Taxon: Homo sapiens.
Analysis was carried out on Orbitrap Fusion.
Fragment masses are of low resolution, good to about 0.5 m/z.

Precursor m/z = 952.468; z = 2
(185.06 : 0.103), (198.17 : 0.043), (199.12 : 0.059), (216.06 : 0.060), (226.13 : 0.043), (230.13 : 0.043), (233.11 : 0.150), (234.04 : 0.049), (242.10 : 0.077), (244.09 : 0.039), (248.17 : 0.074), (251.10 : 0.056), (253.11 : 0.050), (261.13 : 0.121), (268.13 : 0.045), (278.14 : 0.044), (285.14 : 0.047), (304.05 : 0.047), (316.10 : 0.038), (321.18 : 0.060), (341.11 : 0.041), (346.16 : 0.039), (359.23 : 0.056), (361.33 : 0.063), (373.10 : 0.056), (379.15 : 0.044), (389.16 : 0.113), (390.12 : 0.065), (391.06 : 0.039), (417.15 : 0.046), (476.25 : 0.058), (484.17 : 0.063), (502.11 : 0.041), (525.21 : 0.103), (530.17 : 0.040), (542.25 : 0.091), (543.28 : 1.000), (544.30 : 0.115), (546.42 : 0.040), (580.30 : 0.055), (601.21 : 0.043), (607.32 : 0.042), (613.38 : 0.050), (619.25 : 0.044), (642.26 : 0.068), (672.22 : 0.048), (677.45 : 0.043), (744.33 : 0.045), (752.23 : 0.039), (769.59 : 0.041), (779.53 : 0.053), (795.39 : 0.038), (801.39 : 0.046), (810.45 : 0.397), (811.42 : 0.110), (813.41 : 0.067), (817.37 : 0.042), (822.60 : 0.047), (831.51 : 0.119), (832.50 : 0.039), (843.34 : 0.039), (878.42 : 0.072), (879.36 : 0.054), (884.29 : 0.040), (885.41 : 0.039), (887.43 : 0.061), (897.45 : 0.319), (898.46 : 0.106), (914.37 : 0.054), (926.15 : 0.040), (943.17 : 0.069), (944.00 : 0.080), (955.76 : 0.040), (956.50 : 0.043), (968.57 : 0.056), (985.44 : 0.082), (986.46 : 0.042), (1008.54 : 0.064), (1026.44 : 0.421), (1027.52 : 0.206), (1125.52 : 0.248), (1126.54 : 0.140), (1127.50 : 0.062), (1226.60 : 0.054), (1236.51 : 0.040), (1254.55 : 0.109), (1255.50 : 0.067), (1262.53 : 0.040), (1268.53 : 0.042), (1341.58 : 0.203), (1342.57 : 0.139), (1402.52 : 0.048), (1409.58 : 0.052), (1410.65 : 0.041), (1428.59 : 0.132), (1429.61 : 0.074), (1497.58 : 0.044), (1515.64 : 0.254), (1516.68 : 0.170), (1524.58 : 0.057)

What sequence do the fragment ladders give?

At charge 2+, a precursor m/z of 952.468 gives a neutral mass of 1902.921 Da.

y series, C-terminal end first, starting from the mass of water plus a proton (19.018):
y? 185.06: +166.04 = an unresolved gap
y? 359.23: +174.17 = possibly S + S
y? 543.28: +184.05 = a gap, perhaps A + L/I, or P + S
y? 642.26: +98.98 = V
y? 810.45: +168.19 = a gap, perhaps A + P
y? 897.45: +87.00 = S
y? 1026.44: +128.99 = E
y? 1125.52: +99.08 = V
y? 1254.55: +129.03 = E
y? 1341.58: +87.03 = S
y? 1428.59: +87.01 = S
y? 1515.64: +87.05 = S
Last y -> MH+ (whole peptide): 388.29 = an unresolved gap

b ions in order from the N-terminus, measured from a proton (1.007):
b2 261.13: +260.12 = a gap, perhaps E + M, or F + L/I, or L/I + M(+15.99), or P + Y
b3 389.16: +128.03 = K/Q
b4 476.25: +87.09 = S
b? 878.42: +402.17 = an unresolved gap
b? 1262.53: +384.11 = an unresolved gap

Putting the steps together: {260.12}(K/Q)SSSEVES{168.19}V{184.05}{174.17}{166.04}. This is not a full sequence.

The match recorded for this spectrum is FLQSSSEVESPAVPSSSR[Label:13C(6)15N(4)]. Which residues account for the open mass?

260.12 = FL (calculated 260.152)
168.19 = PA (calculated 168.090)
184.05 = PS (calculated 184.085)
174.17 = SS (calculated 174.064)
166.04 = R[Label:13C(6)15N(4)] (calculated 166.109)
The peptide's calculated mass is 1902.920 Da.

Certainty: 99%
Ions assigned: 543.28 -> y5 | 1026.44 -> y10 | 810.45 -> y8 | 897.45 -> y9 | 1515.64 -> y15 | 1125.52 -> y11 | 1027.52 -> y10 M+1 | 1341.58 -> y13 | 1516.68 -> y15 M+1 | 233.11 -> a2 | 1126.54 -> y11 M+1 | 1342.57 -> y13 M+1 | 1428.59 -> y14 | 261.13 -> b2 | 544.30 -> y5 M+1 | 389.16 -> b3 | 811.42 -> y8 M+1 | 1254.55 -> y12 | 898.46 -> y9 M+1 | 525.21 -> y5-H2O | 185.06 -> y1 | 1429.61 -> y14 M+1 | 878.42 -> b8 | 642.26 -> y6 | 1255.50 -> y12 M+1 | 476.25 -> b4 | 359.23 -> y3 | 1497.58 -> y15-H2O | 341.11 -> y3-H2O | 1236.51 -> y12-H2O | 1262.53 -> b12